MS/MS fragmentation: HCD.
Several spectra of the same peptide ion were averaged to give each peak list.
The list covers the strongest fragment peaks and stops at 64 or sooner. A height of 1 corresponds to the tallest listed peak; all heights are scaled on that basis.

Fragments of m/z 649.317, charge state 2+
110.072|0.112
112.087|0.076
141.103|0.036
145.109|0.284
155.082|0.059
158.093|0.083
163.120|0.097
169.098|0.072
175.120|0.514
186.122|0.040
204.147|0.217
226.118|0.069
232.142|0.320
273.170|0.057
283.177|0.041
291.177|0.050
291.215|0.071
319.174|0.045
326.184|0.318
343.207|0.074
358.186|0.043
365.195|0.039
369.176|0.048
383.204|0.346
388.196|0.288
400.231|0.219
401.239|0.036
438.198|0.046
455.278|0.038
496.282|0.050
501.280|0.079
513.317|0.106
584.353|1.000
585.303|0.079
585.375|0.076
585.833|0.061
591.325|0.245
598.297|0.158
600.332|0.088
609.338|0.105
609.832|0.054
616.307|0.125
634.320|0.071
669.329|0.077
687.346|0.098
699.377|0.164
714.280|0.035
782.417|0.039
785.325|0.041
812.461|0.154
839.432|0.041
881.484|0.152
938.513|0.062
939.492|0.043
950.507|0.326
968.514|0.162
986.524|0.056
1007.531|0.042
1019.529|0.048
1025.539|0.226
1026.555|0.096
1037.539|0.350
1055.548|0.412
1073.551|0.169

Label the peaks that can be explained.
y6 = 584.353; y1 = 175.120; y4-NH3 = 383.204; b1 = 232.142; y3-NH3 = 326.184; b3-H3PO4 = 388.196; tag ion = 145.109; b10-H3PO4 = 1025.539; y4 = 400.231; a1 = 204.147; y7 = 699.377; y10-H3PO4 = 968.514; y8 = 812.461; y9-H3PO4 = 881.484; b5-H3PO4 = 616.307; y5 = 513.317; b6-H3PO4 = 687.346; b10-H3PO4 13C = 1026.555; p-H3PO4++ = 600.332; y1-NH3 = 158.093; b4-H3PO4 = 501.280; R-NH3 immonium = 112.087; y3 = 343.207; internal PA = 169.098; internal GPA = 226.118; internal GP = 155.082; a2 = 291.177; y5-NH3 = 496.282; b2 = 319.174; b6 = 785.325; internal PA-CO = 141.103; y4 13C = 401.239; b5 = 714.280

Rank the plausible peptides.
[iTRAQ4plex]-SSS[Phospho]LDALGPAR, confident, 99%

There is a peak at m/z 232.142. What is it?
m/z 232.142 represents b1, namely the first residue (S), charge 1+.